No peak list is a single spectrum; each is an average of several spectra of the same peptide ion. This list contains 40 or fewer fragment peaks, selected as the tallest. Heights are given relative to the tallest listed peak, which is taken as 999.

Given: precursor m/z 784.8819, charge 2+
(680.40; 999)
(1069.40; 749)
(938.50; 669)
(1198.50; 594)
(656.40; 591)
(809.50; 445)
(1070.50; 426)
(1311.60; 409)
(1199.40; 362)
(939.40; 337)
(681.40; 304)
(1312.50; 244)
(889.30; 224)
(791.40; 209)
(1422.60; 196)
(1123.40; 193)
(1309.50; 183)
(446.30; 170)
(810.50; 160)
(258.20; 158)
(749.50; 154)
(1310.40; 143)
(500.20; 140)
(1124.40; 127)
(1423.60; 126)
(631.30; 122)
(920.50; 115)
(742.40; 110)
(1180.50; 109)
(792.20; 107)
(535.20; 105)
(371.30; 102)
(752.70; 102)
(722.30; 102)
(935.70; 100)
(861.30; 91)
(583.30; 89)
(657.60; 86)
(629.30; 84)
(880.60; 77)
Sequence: AWLEMEEPHWLK
Certainty: almost certain
Residues the ladder does not order: none
Fragment assignments: 258.20 = b2 | 371.30 = b3 | 446.30 = y3 | 500.20 = b4 | 535.20 = y8^2+ | 583.30 = y4 | 631.30 = b5 | 656.40 = y10^2+ | 680.40 = y5 | 681.40 = y5 13C | 749.50 = y11^2+ | 791.40 = y6-H2O | 809.50 = y6 | 810.50 = y6 13C | 861.30 = a7 | 889.30 = b7 | 920.50 = y7-H2O | 938.50 = y7 | 939.40 = y7 13C | 1069.40 = y8 | 1070.50 = y8 13C | 1123.40 = b9 | 1124.40 = b9 13C | 1180.50 = y9-H2O | 1198.50 = y9 | 1199.40 = y9 13C | 1309.50 = b10 | 1310.40 = b10 13C | 1311.60 = y10 | 1312.50 = y10 13C | 1422.60 = b11 | 1423.60 = b11 13C

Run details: The sample was taken from Escherichia coli. Fragmentation mode: CID. Expect fragment mass errors of up to 0.5 m/z.